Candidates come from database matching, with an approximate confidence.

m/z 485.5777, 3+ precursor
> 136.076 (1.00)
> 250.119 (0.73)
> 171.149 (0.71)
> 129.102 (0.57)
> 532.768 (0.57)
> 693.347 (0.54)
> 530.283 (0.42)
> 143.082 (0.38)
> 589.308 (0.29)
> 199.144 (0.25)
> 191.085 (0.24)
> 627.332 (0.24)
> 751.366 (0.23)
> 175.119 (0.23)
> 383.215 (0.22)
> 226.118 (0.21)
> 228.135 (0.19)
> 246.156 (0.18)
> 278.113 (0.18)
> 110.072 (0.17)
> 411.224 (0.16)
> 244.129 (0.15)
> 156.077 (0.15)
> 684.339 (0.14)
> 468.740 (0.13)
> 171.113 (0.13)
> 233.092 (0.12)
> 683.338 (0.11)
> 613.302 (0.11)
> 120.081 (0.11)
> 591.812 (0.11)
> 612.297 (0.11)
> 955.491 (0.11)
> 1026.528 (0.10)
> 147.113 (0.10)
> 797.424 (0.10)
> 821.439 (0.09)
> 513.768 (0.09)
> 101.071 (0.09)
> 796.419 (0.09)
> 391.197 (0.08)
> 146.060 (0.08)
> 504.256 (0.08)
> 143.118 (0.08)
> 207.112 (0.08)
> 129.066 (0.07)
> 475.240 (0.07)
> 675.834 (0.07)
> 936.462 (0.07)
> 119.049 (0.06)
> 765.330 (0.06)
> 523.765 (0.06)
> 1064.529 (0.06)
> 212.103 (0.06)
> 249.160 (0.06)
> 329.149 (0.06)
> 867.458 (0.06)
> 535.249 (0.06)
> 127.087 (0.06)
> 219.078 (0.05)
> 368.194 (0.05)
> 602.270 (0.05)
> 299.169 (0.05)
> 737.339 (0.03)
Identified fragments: [(101.071, "int GA-CO"), (110.072, "immonium H"), (120.081, "immonium F"), (129.066, "int GA"), (136.076, "immonium Y"), (143.118, "int IG-CO"), (171.113, "int IG"), (175.119, "y1+"), (244.129, "int DK"), (246.156, "y2+"), (250.119, "a2+"), (278.113, "b2+"), (383.215, "y3+"), (391.197, "b3+"), (411.224, "y6++"), (468.740, "y7++"), (504.256, "y8++"), (523.765, "y9-H2O++"), (530.283, "y4+"), (532.768, "y9++"), (589.308, "y10++"), (693.347, "y5+"), (821.439, "y6+"), (936.462, "y7+"), (1064.529, "y9+")]
Top hit: NYIGADKYFHAR
Certainty: 99%
Precursor error: +0.7 ppm
Explained intensity: 52%
Measured neutral mass: 1453.711 Da
Peptide ends: one end was not made by the enzyme

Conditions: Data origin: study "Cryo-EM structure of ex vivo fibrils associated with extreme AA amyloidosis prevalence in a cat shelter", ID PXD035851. The biological source of the sample is Felis catus. Sample conditions: strain: domestic short hair; material: kidney; health: AA amyloidosis with renal failure; setting: animal shelter. Proteins were subjected to digestion with trypsin. Precursors were fragmented using HCD; instrument: Q Exactive.